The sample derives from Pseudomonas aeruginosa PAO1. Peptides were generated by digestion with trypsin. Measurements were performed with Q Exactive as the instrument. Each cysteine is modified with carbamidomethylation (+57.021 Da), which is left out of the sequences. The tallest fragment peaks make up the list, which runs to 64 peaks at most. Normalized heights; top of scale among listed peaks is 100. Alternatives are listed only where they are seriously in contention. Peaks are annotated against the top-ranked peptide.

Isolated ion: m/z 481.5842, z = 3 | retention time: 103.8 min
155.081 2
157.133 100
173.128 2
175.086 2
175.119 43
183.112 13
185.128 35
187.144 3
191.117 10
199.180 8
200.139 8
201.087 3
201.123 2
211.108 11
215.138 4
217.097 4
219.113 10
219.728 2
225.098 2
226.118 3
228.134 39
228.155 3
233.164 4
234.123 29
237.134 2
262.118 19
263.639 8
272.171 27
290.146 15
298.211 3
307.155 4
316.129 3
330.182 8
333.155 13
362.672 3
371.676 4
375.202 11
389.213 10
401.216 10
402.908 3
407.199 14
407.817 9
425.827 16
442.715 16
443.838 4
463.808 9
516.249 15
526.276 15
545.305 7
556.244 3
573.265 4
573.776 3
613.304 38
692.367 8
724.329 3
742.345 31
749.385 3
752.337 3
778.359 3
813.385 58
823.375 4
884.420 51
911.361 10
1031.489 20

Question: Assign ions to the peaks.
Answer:
ion	m/z
y1	175.119
y2	290.146
y3	389.213
y4	526.276
y4++	263.639
y5	613.304
y5++	307.155
y6	742.345
y6++	371.676
y7	813.385
y7++	407.199
y8	884.420
y8++	442.715
y9	1031.489
y9++	516.249
y10++	573.265
b2	185.128
b3	298.211
y6-H2O	724.329
y6-H2O++	362.672
a2	157.133
internal FA-CO	191.117
internal LN-CO	200.139
internal AE	201.087
internal FA	219.113
internal SH	225.098
internal LN	228.134
internal NF-CO	234.123
internal HV	237.134
internal NF	262.118
internal NFA	333.155
internal LNF	375.202

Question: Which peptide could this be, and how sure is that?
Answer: AILNFAAESHVDR
Confidence: near certain, 99%

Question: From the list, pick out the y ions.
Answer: y1, y2, y3, y4, y5, y6, y7, y8, y9 and y10.

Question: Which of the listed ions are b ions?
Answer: b2 and b3.

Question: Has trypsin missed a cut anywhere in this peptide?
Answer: Count: 0.

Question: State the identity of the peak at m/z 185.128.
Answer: m/z 185.128 = b2; the first 2 residues (AI), charge 1+.